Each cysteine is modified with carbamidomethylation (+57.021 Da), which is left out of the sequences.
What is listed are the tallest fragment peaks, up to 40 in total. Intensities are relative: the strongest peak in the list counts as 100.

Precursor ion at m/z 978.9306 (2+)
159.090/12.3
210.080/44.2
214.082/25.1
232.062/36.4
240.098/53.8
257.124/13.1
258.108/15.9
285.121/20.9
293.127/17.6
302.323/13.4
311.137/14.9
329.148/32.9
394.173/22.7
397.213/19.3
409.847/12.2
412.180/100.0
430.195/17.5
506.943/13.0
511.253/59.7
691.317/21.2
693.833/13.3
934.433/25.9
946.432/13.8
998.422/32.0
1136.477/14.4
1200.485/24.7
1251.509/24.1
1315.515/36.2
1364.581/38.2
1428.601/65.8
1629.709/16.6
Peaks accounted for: 397.213 y3, 691.317 y5, 998.422 y8, 1200.485 y10, 1315.515 y11, 1428.601 y12, 258.108 b2, 329.148 b3, 430.195 b4, 934.433 y8-CH4SO, 240.098 b2-H2O, 311.137 b3-H2O, 412.180 b4-H2O, 511.253 b5-H2O
Proposed peptide: [Acetyl]-NTATVLDSDGSYFM[Oxidation]YSK, probability 0.85 / other, probability 0.15
Modified residues: acetylation on the N-terminus and oxidation on M14; Calculated mass: 1955.8459 Da; Matched intensity: 60%; Bonds covered: 9 of 16; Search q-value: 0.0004

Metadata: The sample was prepared from Mus musculus. Protease used: trypsin. These are HCD spectra acquired on Q Exactive HF.